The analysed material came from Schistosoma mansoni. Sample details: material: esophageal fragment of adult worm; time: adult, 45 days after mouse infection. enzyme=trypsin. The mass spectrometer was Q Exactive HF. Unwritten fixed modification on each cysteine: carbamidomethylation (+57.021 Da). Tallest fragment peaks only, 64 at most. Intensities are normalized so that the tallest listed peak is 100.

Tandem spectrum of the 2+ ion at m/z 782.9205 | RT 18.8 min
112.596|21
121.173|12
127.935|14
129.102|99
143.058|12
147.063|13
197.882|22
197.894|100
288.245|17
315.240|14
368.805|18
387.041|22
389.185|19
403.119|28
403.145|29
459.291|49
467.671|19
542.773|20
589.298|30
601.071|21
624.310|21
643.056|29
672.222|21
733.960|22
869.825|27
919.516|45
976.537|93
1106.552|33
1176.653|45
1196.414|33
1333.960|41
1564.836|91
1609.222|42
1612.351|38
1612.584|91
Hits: {"KMESLGSTSGKPSKK": "90%"}
Modified residues: none | Formula: C65H117N19O23S | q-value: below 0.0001 | Source protein: Peptidyl-prolyl cis-trans isomerase (Q26565) | Organism: Schistosoma mansoni | Precursor neutral mass: 1563.826 Da
Interpreted peaks:
129.102 → y1-H2O
389.185 → b3
459.291 → y4
589.298 → b5
919.516 → y9
976.537 → y10
1106.552 → b11
1176.653 → y12
1564.836 → parent